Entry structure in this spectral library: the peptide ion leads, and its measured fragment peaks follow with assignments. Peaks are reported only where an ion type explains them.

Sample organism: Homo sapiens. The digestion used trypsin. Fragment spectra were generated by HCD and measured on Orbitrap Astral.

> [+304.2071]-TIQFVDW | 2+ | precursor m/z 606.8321
<peaks>
120.081	100 F immonium
159.092	38 W immonium
205.098	32 y1
302.111	23 y2-H2O
305.212	11 intact tag
320.125	41 y2
406.261	97 b1
519.344	59 b2
647.399	76 b3
893.541	35 b5
</peaks>
Confidence in the match: 0.90

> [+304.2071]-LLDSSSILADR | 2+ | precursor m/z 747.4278
<peaks>
175.118	100 y1
305.212	15 intact tag
418.300	24 b1
474.264	18 y4
646.410	22 b3
848.445	29 y8
889.510	9 b6-H2O
963.473	12 y9
1058.559	10 y10-H2O
</peaks>
Confidence in the match: 0.99

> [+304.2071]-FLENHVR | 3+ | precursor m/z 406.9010
<peaks>
110.071	45 H immonium
120.080	39 F immonium
158.092	4 y1-NH3
175.118	27 y1
206.125	8 y3++
252.108	8 int NH
254.633	8 y4-NH3++
263.148	8 y4++
274.187	14 y2
305.213	26 intact tag
318.662	4 y5-H2O++
384.212	6 y6++
400.896	9 prec-H2O+++
411.243	15 y3
424.286	17 a1
452.281	100 b1
508.260	8 y4-NH3
525.288	30 y4
565.364	26 b2
636.325	6 y5-H2O
637.302	8 y5-NH3
654.328	19 y5
694.412	9 b3
767.416	15 y6
</peaks>
Confidence in the match: 0.99

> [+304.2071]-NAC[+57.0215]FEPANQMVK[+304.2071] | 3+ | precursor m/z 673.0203
<peaks>
120.080	51 F immonium
141.102	19 int PA-CO
169.097	23 int PA
186.088	3 int AN
243.108	20 int NQ
277.118	11 int FE
283.139	26 int PAN
305.215	9 intact tag
314.145	4 int ANQ
374.149	4 int NQM
411.198	27 int PANQ
419.257	21 b1
437.149	3 int C[+57.0215]FE
451.319	97 y1
462.299	5 a2
490.293	24 b2
537.797	3 y7-NH3++
542.236	4 int PANQM
546.312	6 y7++
550.388	78 y2
622.328	11 a3
650.324	68 b3
681.427	37 y3
769.398	18 a4
791.475	4 y4-H2O
792.464	7 y4-NH3
797.392	38 b4
809.488	5 y4
898.441	20 a5
909.407	4 b5-NH3
923.530	8 y5
926.434	100 b5
1023.490	4 b6
1066.527	3 a7
1091.619	5 y7
1094.524	12 b7
1208.575	5 b8
</peaks>
Confidence in the match: 0.99